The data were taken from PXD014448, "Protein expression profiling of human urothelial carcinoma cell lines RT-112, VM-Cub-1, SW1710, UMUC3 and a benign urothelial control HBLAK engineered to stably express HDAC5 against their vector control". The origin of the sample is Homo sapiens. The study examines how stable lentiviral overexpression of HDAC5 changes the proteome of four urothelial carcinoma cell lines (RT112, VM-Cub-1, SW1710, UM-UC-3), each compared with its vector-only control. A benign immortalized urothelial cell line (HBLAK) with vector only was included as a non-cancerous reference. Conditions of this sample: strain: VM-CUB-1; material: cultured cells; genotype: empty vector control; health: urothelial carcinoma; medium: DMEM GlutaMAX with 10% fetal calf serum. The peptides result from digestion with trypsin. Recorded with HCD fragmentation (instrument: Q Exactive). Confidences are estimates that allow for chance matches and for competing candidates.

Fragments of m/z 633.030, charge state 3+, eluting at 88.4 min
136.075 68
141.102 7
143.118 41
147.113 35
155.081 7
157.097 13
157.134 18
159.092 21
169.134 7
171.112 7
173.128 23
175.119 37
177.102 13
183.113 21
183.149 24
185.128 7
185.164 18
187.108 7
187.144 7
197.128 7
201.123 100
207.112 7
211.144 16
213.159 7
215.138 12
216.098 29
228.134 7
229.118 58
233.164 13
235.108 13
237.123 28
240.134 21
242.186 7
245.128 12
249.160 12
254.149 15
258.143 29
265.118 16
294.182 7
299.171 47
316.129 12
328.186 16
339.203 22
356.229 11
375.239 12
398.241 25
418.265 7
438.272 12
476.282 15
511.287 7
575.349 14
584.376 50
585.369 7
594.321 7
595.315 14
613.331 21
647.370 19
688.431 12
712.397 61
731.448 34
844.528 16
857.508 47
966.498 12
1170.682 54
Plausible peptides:
#1 (cam)-LQVTNVLSQPLTQATVK | 0.90
Modified residues: carbamidomethylation on the N-terminus | Formula: C83H145N23O27 | Theoretical neutral mass: 1896.0680 Da | Intensity explained: 33% | Measured neutral mass: 1896.068 Da | Residues whose order the peaks leave open: T4-N5, L7-Q9, P10-L11, T12-Q13, A14-V16
Ion assignments:
mz,ion
143.12,a(1)
147.11,y(1)
171.11,b(1)
201.12,y(4)-NH3²⁺
299.17,b(2)
339.20,QPL internal
398.24,b(3)
418.27,y(4)
511.29,PLTQA internal
595.32,b(5)-H2O
613.33,b(5)
647.37,y(6)
712.40,b(6)
857.51,y(8)